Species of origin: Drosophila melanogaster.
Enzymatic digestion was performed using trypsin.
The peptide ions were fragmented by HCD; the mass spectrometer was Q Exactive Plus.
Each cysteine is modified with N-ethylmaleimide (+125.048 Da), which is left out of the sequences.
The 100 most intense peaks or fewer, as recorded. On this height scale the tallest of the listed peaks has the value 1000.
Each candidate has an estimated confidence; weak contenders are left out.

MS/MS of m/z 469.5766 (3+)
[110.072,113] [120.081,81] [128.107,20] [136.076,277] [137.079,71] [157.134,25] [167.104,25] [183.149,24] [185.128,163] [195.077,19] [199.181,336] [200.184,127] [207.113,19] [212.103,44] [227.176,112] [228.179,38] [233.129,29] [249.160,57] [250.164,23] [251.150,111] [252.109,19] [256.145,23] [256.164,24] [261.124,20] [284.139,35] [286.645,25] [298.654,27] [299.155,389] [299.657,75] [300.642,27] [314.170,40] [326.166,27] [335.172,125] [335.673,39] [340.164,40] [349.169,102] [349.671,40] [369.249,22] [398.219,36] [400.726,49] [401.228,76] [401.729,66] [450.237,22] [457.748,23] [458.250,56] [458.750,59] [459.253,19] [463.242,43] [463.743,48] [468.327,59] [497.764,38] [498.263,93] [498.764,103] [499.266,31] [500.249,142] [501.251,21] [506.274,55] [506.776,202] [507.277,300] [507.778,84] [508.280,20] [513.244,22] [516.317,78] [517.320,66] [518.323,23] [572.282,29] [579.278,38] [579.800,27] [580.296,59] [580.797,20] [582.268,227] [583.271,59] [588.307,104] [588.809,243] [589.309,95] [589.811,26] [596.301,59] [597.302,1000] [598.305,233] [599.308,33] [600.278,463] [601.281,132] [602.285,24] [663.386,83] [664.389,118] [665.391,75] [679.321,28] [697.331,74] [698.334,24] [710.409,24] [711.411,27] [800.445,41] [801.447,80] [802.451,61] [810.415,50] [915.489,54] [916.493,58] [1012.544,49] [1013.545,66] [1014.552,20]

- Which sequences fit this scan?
  LHFDSPIPWER[+10.0083] (confidence 99%)

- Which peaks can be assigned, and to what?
  y1 185.128
y2 314.170
y3 500.249
y4 597.302
y4 2+ 299.155
b2 251.150
b3 398.219
b4 513.244
b5 600.278
b5 2+ 300.642
b6 697.331
b6 2+ 349.169
b7 810.415
b5-H2O 582.268
b6-H2O 679.321
b6-H2O 2+ 340.164
a5 572.282
int(PW-CO) 256.145
int(PW) 284.139
imm H 110.072
imm F 120.081
y4 2+ M+1 299.657
b6 2+ M+1 349.671
y3 M+1 501.251
b5-H2O M+1 583.271
y4 M+1 598.305
y4 M+2 599.308
b5 M+1 601.281
b5 M+2 602.285
b6 M+1 698.334

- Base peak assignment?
  m/z 597.302 is labelled y4, which refers to the last 4 residues (PWER), charge 1+.

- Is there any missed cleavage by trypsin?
  No missed cleavages.

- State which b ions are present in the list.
  b2, b3, b4, b5, b6 and b7.